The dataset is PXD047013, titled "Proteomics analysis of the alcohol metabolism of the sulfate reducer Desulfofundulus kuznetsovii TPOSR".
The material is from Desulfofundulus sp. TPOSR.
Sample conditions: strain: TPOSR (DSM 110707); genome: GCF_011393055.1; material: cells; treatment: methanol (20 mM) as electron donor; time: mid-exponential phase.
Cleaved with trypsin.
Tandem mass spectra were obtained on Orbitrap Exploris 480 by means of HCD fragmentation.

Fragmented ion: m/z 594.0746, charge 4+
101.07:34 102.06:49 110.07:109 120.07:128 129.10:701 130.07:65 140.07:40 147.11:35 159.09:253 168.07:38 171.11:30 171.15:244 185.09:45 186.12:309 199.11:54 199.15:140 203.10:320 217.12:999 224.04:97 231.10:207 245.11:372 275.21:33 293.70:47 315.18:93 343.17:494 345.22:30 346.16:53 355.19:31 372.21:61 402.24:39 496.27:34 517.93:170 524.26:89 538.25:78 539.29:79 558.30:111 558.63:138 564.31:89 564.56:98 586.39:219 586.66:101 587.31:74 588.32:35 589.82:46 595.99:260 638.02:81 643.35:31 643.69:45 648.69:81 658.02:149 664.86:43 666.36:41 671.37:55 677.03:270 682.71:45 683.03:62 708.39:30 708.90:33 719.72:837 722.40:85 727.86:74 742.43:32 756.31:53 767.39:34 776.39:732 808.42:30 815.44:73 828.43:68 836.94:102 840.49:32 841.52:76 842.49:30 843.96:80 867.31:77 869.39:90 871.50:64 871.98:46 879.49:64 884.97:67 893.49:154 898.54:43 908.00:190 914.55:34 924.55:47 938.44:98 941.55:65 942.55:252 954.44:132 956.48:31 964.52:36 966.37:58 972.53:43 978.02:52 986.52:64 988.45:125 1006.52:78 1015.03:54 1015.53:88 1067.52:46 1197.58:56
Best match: RGEPRPRPPFPAQEGLWGKPT - very strong, 99%
Modifications: none | Mass error: +8.0 ppm | Protein: NAD(P)-dependent iron-only hydrogenase diaphorase component flavoprotein (SAMN02745219_01251, A0A1M6EML6) | Protein positions: 298-318 | Precursor neutral mass: 2372.269 Da | Specificity: one end was not made by the enzyme
Annotated peaks:
* 217.12 = y2
* 719.72 = b19 3+
* 343.17 = b3
* 677.03 = b18 3+
* 595.99 = b16 3+
* 159.09 = imm(W)
* 893.49 = b16 2+
* 658.02 = b17 3+
* 558.63 = b15 3+ M+1
* 120.07 = y1
* 558.30 = b15 3+
* 836.94 = b15 2+
* 315.18 = a3
* 1015.53 = y9
* 539.29 = b14 3+
* 1006.52 = b18-NH3 2+
* 828.43 = b15-NH3 2+
* 884.97 = b16-NH3 2+
* 986.52 = b17 2+
* 671.37 = b12-NH3 2+
* 199.11 = y2-H2O
* 1015.03 = b18 2+
* 978.02 = b17-NH3 2+
* 102.06 = y1-H2O
* 589.82 = parent-NH3 4+
* 402.24 = y4
* 588.32 = y5
* 101.07 = imm(Q)
* 496.27 = b13 3+
* 345.22 = y3
* 808.42 = b14 2+